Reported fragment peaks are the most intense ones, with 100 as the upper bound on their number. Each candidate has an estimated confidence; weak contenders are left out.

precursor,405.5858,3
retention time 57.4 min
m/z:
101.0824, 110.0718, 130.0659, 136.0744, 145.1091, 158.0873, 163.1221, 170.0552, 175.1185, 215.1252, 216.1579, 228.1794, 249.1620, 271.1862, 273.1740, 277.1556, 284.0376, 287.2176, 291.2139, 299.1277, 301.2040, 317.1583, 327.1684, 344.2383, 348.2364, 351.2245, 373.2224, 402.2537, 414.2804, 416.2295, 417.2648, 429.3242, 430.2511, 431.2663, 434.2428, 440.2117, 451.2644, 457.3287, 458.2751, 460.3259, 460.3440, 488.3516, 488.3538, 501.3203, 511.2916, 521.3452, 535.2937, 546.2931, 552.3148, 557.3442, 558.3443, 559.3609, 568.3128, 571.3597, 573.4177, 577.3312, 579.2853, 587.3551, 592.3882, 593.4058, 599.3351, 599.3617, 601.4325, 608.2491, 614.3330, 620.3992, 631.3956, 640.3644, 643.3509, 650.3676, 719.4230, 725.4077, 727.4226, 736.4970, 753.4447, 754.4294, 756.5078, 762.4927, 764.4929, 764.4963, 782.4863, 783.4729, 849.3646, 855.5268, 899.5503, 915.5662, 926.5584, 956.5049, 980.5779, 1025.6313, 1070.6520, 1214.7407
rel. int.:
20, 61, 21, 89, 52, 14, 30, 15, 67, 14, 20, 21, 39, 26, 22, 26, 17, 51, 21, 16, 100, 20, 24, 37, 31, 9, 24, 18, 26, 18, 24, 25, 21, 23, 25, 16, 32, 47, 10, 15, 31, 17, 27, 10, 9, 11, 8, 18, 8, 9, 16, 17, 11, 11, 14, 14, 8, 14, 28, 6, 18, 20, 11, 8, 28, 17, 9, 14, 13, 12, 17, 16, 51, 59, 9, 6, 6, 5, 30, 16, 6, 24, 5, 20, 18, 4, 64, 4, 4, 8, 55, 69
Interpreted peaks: imm Y = 136.0744; intact tag = 145.1091; y1 = 175.1185; y3-NH3 = 434.2428; y3 = 451.2644; a2 = 460.3440; b2 = 488.3516; b3 = 601.4325; y4 = 614.3330; y5 = 727.4226; a4 = 736.4970; b4 = 764.4929
Rank 1: (itraq4)-AK(itraq4)LYYLR, probability 85%; or something else, probability 15%
Chemical formula: C53[13C]6H95N13[15N]2O12
Error: -5.8 ppm
Explained intensity: 23%
Bond coverage: 4 of 6
Observed mass: 1213.736 Da
Residues the ladder does not order: A1-K2, Y5-L6

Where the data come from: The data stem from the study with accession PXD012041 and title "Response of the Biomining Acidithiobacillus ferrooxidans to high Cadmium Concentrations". The sample was obtained from Acidithiobacillus ferrooxidans ATCC 53993. Digestion was done with trypsin. The mass spectrometer was TripleTOF 5600.